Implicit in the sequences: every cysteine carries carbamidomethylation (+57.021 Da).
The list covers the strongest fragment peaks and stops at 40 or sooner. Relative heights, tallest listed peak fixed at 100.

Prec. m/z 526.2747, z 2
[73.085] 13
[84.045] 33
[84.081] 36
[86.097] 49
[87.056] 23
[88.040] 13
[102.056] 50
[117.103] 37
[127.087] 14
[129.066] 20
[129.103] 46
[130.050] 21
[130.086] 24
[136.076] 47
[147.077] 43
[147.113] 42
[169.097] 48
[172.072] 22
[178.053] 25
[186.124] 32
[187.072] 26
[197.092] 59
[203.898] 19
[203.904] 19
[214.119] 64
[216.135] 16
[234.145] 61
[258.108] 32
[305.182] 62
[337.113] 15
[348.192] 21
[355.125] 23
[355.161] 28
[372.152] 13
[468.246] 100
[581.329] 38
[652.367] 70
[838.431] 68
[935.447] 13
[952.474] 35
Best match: VNGEAIYASK (99%)
PTMs: none
Elemental formula: C46H74N12O16
Theoretical neutral mass: 1050.5346 Da
Intensity explained: 76%
Bond coverage: 8 of 9
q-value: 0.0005
Precursor neutral mass: 1050.535 Da
Stretches of unproven order: G3-E4
Explained peaks:
[73.085] 13 "unknown"
[84.045] 33 "Imm-E-18"
[84.081] 36 "Imm-K-17"
[86.097] 49 "Imm-L/I"
[87.056] 23 "Imm-N"
[88.040] 13 "unknown"
[102.056] 50 "Imm-E"
[117.103] 37 "unknown"
[127.087] 14 "unknown"
[129.066] 20 "unknown"
[129.103] 46 "y_1-18"
[130.050] 21 "unknown"
[130.086] 24 "y_1-17"
[136.076] 47 "Imm-Y"
[147.077] 43 "unknown"
[147.113] 42 "y_1"
[169.097] 48 "unknown"
[172.072] 22 "int(NG)"
[178.053] 25 "unknown"
[186.124] 32 "a_2"
[187.072] 26 "int(GE)"
[197.092] 59 "b_2-17"
[203.898] 19 "unknown"
[203.904] 19 "unknown"
[214.119] 64 "b_2"
[216.135] 16 "y_2-18"
[234.145] 61 "y_2"
[258.108] 32 "int(GEA)"
[305.182] 62 "y_3"
[337.113] 15 "unknown"
[348.192] 21 "int(AIY)"
[355.125] 23 "unknown"
[355.161] 28 "unknown"
[372.152] 13 "int(NGEA)"
[468.246] 100 "y_4"
[581.329] 38 "y_5"
[652.367] 70 "y_6"
[838.431] 68 "y_8"
[935.447] 13 "y_9-17"
[952.474] 35 "y_9"

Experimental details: Digestion of the proteins employed trypsin. Analysis was carried out on Q Exactive.